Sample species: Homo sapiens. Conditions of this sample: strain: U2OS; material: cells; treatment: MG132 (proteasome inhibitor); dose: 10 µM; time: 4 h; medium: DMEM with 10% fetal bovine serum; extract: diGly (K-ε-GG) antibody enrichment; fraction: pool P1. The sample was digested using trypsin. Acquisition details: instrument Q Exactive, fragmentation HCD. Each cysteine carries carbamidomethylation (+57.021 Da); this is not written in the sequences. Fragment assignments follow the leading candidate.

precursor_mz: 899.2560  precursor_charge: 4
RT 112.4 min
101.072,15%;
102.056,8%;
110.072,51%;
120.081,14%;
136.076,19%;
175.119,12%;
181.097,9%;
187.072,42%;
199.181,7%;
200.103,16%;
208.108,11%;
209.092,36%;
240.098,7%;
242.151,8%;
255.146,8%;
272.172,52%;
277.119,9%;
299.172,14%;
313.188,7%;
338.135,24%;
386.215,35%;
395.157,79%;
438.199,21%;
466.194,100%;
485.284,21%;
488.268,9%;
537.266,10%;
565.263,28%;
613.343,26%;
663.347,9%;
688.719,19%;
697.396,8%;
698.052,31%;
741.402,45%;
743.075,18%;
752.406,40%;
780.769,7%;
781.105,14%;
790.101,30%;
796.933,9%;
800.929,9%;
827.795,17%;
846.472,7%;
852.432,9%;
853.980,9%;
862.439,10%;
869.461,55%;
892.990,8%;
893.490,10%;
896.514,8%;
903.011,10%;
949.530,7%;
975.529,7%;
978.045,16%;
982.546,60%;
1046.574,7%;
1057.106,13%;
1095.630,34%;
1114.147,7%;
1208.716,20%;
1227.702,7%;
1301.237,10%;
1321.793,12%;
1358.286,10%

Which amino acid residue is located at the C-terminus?
R, that is, arginine.

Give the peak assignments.
b5-NH3+ at 466.194, b4-NH3+ at 395.157, y8+ at 982.546, y7+ at 869.461, y2+ at 272.172, imm(H) at 110.072, y6+ at 741.402, int EG at 187.072, b2-NH3+ at 209.092, y3+ at 386.215, y9+ at 1095.630, b6-NH3+ at 565.263, y5+ at 613.343, b3-NH3+ at 338.135, y4+ at 485.284, y10+ at 1208.716, imm(Y) at 136.076, int AQ at 200.103, b19-H2O++ at 978.045, a1+ at 101.072, imm(F) at 120.081, int VAQ at 299.172, y18++ at 1057.106, y11+ at 1321.793, y1+ at 175.119, b2-H2O+ at 208.108, b9-H2O+ at 862.439, y22++ at 1301.237, b17-NH3++ at 893.490, y7-NH3+ at 852.432, b15-H2O++ at 800.929, b7-H2O+ at 663.347, int FE at 277.119, y2-NH3+ at 255.146, imm(E) at 102.056, b17-H2O++ at 892.990, int QL at 242.151, y15++ at 896.514, b18-H2O++ at 949.530, b10-H2O+ at 975.529, b20-H2O++ at 1046.574, int AQL at 313.188, y21++ at 1227.702

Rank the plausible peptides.
QPEGAVVAQLFEVIHLALGHYLLILQQQVNPR
Estimated confidence: firm, 99%
Alternative assignments: nothing close

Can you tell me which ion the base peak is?
That's b5-NH3+ at m/z 466.194, in other words the first 5 residues (QPEGA), charge 1+ after loss of ammonia.

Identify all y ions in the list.
y1, y2, y3, y4, y5, y6, y7, y8, y9, y10, y11, y15, y18, y21 and y22.

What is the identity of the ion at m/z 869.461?
The signal at m/z 869.461 is annotated y7+: the last 7 residues (QQQVNPR), charge 1+.

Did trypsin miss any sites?
Missed sites: 0.